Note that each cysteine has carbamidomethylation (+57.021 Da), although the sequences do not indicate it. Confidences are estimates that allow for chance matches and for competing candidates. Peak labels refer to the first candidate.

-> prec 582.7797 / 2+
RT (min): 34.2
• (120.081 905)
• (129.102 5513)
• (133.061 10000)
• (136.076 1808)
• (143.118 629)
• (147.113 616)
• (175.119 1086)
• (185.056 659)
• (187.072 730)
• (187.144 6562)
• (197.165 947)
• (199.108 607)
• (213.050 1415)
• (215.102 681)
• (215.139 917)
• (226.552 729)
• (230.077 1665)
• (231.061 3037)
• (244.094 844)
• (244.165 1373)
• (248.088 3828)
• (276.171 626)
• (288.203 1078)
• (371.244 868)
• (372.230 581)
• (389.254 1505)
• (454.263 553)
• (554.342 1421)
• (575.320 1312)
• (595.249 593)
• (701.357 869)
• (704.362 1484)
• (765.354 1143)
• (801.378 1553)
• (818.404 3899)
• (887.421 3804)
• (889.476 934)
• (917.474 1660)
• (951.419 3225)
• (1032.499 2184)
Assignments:
133.061 y_1 +N
248.088 y_2 +D
276.171 b_2 +KF
389.254 b_3 +L
575.320 b_5 +GE
704.362 b_6 +E
818.404 b_7 +N
917.474 b_8 +V
1032.499 b_9 +D
230.077 y_2-H2O
231.061 y_2-NH3
371.244 b_3-H2O
372.230 b_3-NH3
801.378 b_7-NH3
889.476 a_8
187.072 int(GE)
215.102 int(VD)
244.094 int(EN)
120.081 imm(F)
Top candidate: KFLGEENVDN
Conf.: 99%
Mods: none; Formula: C50H77N13O19; Calculated monoisotopic mass: 1163.5459 Da; Precursor error: -0.9 ppm; Cleavages seen: 7 of 9; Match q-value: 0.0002; From protein: Iron only hydrogenase large subunit (Ferpe_0857, H9UBS8); Position in protein: 565-574; Taxon: Fervidobacterium pennivorans; Observed mass: 1163.545 Da; Order taken from the database: K1-F2, G4-E5

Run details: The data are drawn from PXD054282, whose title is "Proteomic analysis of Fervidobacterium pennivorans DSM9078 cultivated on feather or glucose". Derived from Fervidobacterium pennivorans DSM 9078. Protein cleavage by trypsin. The peptides were measured on Orbitrap Exploris 480.